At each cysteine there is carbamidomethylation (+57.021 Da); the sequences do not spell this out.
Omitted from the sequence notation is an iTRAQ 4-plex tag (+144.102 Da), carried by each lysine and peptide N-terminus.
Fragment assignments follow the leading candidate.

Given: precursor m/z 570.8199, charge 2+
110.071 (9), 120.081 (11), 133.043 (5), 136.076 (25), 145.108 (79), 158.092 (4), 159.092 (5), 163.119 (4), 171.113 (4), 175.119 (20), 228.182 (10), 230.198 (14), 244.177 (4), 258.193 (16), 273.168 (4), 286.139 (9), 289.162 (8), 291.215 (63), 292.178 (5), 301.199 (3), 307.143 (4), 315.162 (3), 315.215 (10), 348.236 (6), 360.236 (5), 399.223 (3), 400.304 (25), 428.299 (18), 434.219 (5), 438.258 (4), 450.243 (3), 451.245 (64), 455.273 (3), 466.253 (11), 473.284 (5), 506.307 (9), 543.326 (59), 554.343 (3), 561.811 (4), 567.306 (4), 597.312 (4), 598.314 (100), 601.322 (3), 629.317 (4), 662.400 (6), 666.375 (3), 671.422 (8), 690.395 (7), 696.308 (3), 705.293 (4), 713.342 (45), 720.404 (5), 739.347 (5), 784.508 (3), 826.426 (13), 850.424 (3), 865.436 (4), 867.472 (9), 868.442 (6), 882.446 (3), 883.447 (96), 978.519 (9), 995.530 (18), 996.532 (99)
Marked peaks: y1+ = 291.215, y2+ = 451.245, y3+ = 598.314, y4+ = 713.342, y5+ = 826.426, y6+ = 883.447, b1+ = 258.193, b2+ = 315.215, b3+ = 428.299, b4+ = 543.326, b5+ = 690.395, b6+ = 850.424, y2-NH3+ = 434.219, y4-NH3+ = 696.308, y6-H2O+ = 865.436, a1+ = 230.198, a3+ = 400.304, a5+ = 662.400, prec-H2O++ = 561.811, internal-GL = 171.113, internal-GLD = 286.139, immonium F = 120.081, immonium C(cam) = 133.043, intact tag = 145.108
Suggested sequence: IGLDFCK
Confidence: confident
Calculated monoisotopic mass: 1139.6253 Da
Precursor mass error: -0.0 ppm
Explained intensity: 66%
Backbone bonds with an ion: 6 of 6
Order taken from the database: none

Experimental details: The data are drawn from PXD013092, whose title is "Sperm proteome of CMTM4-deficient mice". The sample was sourced from Mus musculus. The sample: material: sperm; itraq mix: Cmtm4 knockout and wild type. Peptides were produced with trypsin as the protease. The data come from Q Exactive.